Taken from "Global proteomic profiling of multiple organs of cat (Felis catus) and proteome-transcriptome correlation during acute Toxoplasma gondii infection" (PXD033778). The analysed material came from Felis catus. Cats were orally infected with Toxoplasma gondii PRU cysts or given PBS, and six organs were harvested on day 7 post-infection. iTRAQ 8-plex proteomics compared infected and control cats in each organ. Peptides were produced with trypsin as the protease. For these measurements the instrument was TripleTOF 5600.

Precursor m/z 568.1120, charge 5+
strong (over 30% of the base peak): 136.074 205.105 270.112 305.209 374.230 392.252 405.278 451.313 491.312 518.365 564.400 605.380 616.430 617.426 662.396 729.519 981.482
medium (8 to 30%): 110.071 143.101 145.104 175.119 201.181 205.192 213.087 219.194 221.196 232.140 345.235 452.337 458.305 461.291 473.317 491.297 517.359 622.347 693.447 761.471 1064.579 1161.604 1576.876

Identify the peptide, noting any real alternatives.
[iTRAQ8plex]-SVMTEEYK[iTRAQ8plex]VPDGMVGFIIGR (prob. 0.99)

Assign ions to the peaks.
y1	175.119
y2	232.140
y4	458.305
y5	605.380
y6	662.396
y7	761.471
y11	1161.604
b1	392.252
b2	491.312
b3	622.347
b6	981.482
b8	1576.876
immonium Y	136.074